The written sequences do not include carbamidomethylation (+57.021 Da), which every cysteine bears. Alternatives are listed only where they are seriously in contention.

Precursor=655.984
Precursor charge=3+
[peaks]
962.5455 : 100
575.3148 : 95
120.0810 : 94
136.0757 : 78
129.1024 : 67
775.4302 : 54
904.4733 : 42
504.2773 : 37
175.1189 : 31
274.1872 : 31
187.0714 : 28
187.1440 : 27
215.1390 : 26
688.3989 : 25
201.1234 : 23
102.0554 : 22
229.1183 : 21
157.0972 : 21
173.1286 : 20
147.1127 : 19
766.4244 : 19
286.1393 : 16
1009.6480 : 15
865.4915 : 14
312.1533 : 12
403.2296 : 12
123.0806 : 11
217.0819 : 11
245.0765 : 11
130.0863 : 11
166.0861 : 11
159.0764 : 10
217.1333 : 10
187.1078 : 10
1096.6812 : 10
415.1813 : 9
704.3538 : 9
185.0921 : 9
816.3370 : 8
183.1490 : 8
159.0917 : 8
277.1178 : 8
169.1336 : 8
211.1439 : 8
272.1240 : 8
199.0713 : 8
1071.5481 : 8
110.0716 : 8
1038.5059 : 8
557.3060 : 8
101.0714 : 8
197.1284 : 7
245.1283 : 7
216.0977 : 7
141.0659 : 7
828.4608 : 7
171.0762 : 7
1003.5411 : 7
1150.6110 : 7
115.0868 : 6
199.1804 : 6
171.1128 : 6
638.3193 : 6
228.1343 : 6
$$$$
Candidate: ADVESQGEFVESLATEVR
Posterior probability: 0.99
Lower-ranked matches: none
Molecular formula: C83H132N22O33; Calculated monoisotopic mass: 1964.9327 Da; Intensity explained: 51%; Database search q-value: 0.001; Measured neutral mass: 1964.930 Da; Residues whose order the peaks leave open: A1-D2, S5-E8
Assigned peaks:
Imm-Q	101.0714
Imm-E	102.0554
Imm-F	120.0810
a2	159.0764
int SL-CO	173.1286
y1	175.1189
b2	187.0714
int ES-H2O	199.0713
int SL	201.1234
int SQ	216.0977
int ES	217.0819
int VE	229.1183
y2	274.1872
int EF	277.1178
b3	286.1393
y3	403.2296
b4	415.1813
y4	504.2773
y5-H2O	557.3060
y5	575.3148
y6	688.3989
y7	775.4302
b8	816.3370
y8	904.4733
y9	1003.5411
y10	1150.6110

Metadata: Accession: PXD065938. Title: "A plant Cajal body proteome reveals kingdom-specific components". Organism(s): Nicotiana benthamiana. Experimental condition: material: leaf; extract: streptavidin-enriched biotinylated proteins; treatment: biotin labelling; method: Q Exactive HF, top7; pooled peak list. Digestion: trypsin. Peaks come from MaxQuant's processed lists, in which most multiply charged fragments are given as 1+.